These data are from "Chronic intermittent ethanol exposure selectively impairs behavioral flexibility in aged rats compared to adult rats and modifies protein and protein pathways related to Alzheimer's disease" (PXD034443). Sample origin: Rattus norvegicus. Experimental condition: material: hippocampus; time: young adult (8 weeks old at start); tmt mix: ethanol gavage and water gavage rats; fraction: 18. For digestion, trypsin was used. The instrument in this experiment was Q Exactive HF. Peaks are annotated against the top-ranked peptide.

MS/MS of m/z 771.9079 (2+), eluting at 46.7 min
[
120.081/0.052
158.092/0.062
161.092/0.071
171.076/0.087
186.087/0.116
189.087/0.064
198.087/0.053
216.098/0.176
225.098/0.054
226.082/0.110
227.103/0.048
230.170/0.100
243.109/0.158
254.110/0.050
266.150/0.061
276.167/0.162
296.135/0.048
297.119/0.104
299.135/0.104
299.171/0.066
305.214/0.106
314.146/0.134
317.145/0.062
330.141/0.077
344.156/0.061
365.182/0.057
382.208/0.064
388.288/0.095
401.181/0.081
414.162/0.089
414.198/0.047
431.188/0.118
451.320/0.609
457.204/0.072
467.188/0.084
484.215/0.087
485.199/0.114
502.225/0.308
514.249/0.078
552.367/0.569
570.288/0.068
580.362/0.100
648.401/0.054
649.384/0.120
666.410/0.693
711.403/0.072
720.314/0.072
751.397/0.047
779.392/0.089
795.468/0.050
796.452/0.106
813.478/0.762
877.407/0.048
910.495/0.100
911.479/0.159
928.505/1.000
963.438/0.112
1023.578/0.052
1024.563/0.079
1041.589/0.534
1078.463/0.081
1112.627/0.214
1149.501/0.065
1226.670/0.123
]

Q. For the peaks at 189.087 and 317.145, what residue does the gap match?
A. It works out to 128.058, which fits glutamine (Q) (residue mass 128.059).

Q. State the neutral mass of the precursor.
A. Computed: 1541.801 Da. Method: (m/z − 1.00728) × 2.

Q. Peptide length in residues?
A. The peptide has 11 residues.

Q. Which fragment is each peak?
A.
mz,ion
120.081,Imm-F
158.092,NA-CO internal
161.092,a2
171.076,b2-H2O
186.087,NA internal
189.087,b2
198.087,SQ-H2O internal
216.098,SQ internal
243.109,QN internal
299.135,b3-H2O
299.171,NAL internal
305.214,cleaved tag
314.146,QNA internal
317.145,b3
330.141,SQN internal
401.181,SQNA internal
414.162,b4-NH3
414.198,NALD internal
431.188,b4
451.320,y1
484.215,b5-H2O
485.199,b5-NH3
502.225,b5
552.367,y2
648.401,y3-H2O
649.384,y3-NH3
666.410,y3
795.468,y4-H2O
796.452,y4-NH3
813.478,y4
877.407,b8
910.495,y5-H2O
911.479,y5-NH3
928.505,y5
1023.578,y6-H2O
1024.563,y6-NH3
1041.589,y6
1112.627,y7
1226.670,y8

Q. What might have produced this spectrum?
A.
1. TSQNALDFNTK[+304.2071] (confidence 0.99)